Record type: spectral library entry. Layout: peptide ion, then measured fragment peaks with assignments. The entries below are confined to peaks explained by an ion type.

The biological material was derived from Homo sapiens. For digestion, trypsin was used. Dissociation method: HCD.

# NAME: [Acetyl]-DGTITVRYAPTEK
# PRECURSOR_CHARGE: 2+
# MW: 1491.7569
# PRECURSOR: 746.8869
|MZ|intensity|Annotation|
|:-:|:-:|:-:|
|102.0553|14|immonium E|
|129.1026|32|y1-H2O|
|130.0868|21|y1-NH3|
|136.0761|14|immonium Y|
|147.1131|65|y1|
|181.0978|11|int. PT-H2O|
|199.1077|11|int. PT|
|215.0686|13|b2|
|258.1462|31|y2-H2O|
|276.1552|36|y2|
|288.1210|23|a3|
|298.1031|32|b3-H2O|
|310.1426|11|int. PTE-H2O|
|316.1141|60|b3|
|328.1531|7|int. PTE|
|359.1985|11|y3-H2O|
|411.1876|7|b4-H2O|
|429.1990|14|b4|
|474.2577|70|y4|
|530.2503|11|b5|
|545.2945|12|y5|
|589.3312|19|y10^2|
|668.3661|44|y12^2|
|737.8812|63|precursor-H2O^2|
|864.4609|12|y7|
|948.4837|12|b8|
|963.5328|19|y8|
|991.5280|17|a9|
|1019.5156|100|b9|
|1046.5797|13|y9-H2O|
|1047.5530|11|y9-NH3|
|1064.5706|60|y9|
|1177.6552|25|y10|
|1217.6296|34|b11|
|1318.6862|10|y12-NH3|
|1346.6582|46|b12|
Estimated confidence: 0.99

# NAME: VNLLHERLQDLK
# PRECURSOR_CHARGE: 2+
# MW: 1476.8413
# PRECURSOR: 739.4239
|MZ|intensity|Annotation|
|:-:|:-:|:-:|
|110.0716|11|immonium H|
|129.1027|16|y1-H2O|
|130.0860|15|y1-NH3|
|147.1130|43|y1|
|214.1189|100|b2|
|260.1974|56|y2|
|327.2032|71|b3|
|375.2230|17|y3|
|519.7855|24|y8^2|
|552.3206|10|b9^2|
|576.3311|27|y9^2|
|609.8334|79|b10^2|
|632.8704|28|y10^2|
|666.3750|27|b11^2|
|689.8906|49|y11^2|
|730.4252|14|precursor-H2O^2|
|730.9188|38|precursor-NH3^2|
|772.4772|14|y6|
|901.5131|29|y7|
|1021.5534|12|y8-NH3|
|1038.5658|69|y8|
|1103.6375|12|b9|
|1151.6510|27|y9|
|1218.6617|53|b10|
|1264.7440|15|y10|
|1331.7483|12|b11|
Estimated confidence: 0.99

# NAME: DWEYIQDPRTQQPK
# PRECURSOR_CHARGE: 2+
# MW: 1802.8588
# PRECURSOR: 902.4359
|MZ|intensity|Annotation|
|:-:|:-:|:-:|
|147.1129|4|y1|
|226.1560|5|y2-H2O|
|244.1657|41|y2|
|274.1184|34|a2|
|302.1149|34|b2|
|427.7472|12|y7^2|
|431.1563|82|b3|
|520.2441|5|int. YIQD|
|549.2926|5|y9^2|
|594.2220|29|b4|
|611.3275|9|int. PRTQQ|
|687.3682|16|y11^2|
|707.3080|9|b5|
|742.8734|5|y12-H2O^2|
|751.8909|5|y12^2|
|844.9289|13|y13^2|
|854.4867|100|y7|
|893.9382|13|precursor-NH3^2|
|969.5118|16|y8|
|1097.5675|34|y9|
|1210.6534|27|y10|
|1373.7269|20|y11|
|1485.7358|10|y12-NH3|
|1502.7657|14|y12|
|1560.7074|23|b12|
Estimated confidence: 0.99